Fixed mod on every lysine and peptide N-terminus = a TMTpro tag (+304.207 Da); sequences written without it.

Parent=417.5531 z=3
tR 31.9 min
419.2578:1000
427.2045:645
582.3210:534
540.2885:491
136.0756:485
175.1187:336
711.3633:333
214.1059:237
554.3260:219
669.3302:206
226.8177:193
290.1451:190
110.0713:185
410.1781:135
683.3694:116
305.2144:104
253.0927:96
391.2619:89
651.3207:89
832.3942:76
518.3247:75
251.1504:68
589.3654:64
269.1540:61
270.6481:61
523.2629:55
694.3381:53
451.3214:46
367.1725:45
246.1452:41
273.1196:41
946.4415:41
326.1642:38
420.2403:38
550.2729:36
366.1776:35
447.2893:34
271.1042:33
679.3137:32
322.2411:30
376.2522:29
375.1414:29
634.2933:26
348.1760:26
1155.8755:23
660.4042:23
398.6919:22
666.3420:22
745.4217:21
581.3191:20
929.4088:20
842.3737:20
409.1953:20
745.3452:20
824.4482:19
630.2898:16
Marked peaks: 175.1187 y1, 290.1451 y2, 427.2045 y3, 214.1059 y3²⁺, 540.2885 y4, 270.6481 y4²⁺, 669.3302 y5, 832.3942 y6, 419.2578 b1, 582.3210 b2, 711.3633 b3, 824.4482 b4, 273.1196 y2-NH3, 409.1953 y3-H2O, 410.1781 y3-NH3, 523.2629 y4-NH3, 651.3207 y5-H2O, 326.1642 y5-H2O²⁺, 694.3381 b3-NH3, 391.2619 a1, 554.3260 a2, 683.3694 a3, 251.1504 int(IH), 253.0927 int(HD), 366.1776 int(IHD), 110.0713 H immonium, 136.0756 Y immonium, 305.2144 intact tag
Proposed sequence: NYEIHDR (secure)
PTMs: only the fixed ones
Molecular formula: C48[13C]7H84N14[15N]2O17
Precursor mass error: -0.1 ppm

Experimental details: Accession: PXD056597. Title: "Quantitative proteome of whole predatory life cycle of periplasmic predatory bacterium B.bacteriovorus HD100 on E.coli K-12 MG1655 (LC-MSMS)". The sample analysed here came from Bdellovibrio bacteriovorus HD100. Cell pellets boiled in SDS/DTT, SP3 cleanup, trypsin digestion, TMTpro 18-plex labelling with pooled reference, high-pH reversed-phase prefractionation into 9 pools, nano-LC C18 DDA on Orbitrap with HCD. Conditions of this sample: strain: HD100 and K-12 MG1655; material: cell pellet; genotype: wild type; medium: Ca/HEPES buffer. Enzyme used for proteolysis: trypsin. Tandem mass spectra were obtained on Orbitrap Fusion Lumos.